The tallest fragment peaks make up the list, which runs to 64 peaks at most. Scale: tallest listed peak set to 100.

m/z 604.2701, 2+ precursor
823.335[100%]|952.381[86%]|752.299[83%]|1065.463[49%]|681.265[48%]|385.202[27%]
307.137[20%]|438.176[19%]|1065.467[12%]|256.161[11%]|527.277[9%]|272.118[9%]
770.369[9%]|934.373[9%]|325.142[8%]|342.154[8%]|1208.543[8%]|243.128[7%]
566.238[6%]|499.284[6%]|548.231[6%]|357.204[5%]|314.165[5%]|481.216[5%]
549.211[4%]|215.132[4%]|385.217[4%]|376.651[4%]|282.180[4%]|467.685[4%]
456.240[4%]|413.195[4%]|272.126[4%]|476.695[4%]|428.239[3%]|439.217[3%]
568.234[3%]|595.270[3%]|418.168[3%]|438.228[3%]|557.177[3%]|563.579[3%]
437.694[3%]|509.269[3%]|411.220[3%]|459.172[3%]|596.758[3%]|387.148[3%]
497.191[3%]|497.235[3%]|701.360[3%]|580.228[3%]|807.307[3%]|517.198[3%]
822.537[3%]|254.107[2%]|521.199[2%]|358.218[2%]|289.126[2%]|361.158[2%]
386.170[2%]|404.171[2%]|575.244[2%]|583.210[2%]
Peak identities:
ion	m/z
y2	307.137
y3	438.176
y4	566.238
y5	681.265
y6	752.299
y6^2	376.651
y7	823.335
y8	952.381
y8^2	476.695
y9	1065.467
b3	256.161
b4	385.202
b5	456.240
b6	527.277
b8	770.369
y4-NH3	549.211
y8-H2O	934.373
y8-H2O^2	467.685
b5-H2O	438.228
b6-H2O	509.269
a6	499.284
parent-H2O^2	595.270
internal-AIE	314.165
internal-EAAD	387.148
Interpretation: AAIEAADQMC(+57.02)K
Confidence: 99%
Modifications: carbamidomethylation on C10
Theoretical neutral mass: 1206.5373 Da
Matched intensity: 71%
Bonds covered: 8 of 10
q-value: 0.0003
Measured neutral mass: 1206.526 Da
Cleavage: one end was not made by the enzyme
Residues the ladder does not order: C10-K11

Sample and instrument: Digestion: trypsin.